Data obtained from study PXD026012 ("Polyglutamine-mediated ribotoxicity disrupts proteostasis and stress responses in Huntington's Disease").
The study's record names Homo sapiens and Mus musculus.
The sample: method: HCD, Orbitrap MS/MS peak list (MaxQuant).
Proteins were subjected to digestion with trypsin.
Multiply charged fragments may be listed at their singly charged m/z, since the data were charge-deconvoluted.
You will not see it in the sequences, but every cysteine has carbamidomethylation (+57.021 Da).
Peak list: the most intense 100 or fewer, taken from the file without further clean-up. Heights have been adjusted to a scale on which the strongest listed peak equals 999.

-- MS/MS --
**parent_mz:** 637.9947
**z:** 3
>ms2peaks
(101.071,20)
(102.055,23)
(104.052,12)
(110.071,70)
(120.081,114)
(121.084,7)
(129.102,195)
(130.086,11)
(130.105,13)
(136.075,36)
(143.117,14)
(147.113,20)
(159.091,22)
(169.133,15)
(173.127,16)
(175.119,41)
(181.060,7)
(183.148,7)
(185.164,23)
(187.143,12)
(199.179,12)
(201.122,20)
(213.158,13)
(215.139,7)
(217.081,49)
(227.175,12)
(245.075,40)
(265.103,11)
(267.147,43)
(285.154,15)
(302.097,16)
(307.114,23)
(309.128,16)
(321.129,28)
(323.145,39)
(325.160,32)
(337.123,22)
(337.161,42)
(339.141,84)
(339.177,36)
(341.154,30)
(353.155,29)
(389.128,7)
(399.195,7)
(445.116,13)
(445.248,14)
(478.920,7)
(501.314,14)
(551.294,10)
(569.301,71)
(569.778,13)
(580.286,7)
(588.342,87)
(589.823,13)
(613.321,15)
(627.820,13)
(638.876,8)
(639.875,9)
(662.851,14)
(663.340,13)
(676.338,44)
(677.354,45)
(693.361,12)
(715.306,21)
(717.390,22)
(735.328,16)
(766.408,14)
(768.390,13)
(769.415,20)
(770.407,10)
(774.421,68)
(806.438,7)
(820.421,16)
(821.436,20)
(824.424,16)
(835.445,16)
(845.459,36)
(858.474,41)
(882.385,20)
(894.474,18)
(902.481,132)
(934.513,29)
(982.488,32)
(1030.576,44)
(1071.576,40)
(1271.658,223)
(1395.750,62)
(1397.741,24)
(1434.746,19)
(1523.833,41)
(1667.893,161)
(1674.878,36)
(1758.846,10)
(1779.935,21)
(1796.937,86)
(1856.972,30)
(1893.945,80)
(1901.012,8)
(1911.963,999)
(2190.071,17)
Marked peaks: 175.119 = y1 +R; 501.314 = y4 +NVL; 588.342 = y5 +S; 774.421 = y6 +W; 845.459 = y7 +A; 902.481 = y8 +G; 1030.576 = y9 +K; 662.851 = y11++ +FF; 1395.750 = y12 +A; 1523.833 = y13 +K; 1667.893 = y15 +GS; 1796.937 = y16 +E; 245.075 = b2 +DE; 302.097 = b3 +G; 389.128 = b4 +S; 735.328 = b7 +KAF; 882.385 = b8 +F; 569.778 = b11++ +KGA; 217.081 = a2; 1911.963 = parent; 102.055 = Imm-E; 120.081 = Imm-F; 159.091 = Imm-W; 121.084 = Imm-F isotope
Peptide: DEGSKAFFKGAWSNVLR
Est. probability: 99%
Modified residues: none
Calculated mass: 1910.9639 Da
Intensity explained: 50%
Bond coverage: 14 of 16
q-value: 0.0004
Species: Mus musculus
Neutral mass: 1910.962 Da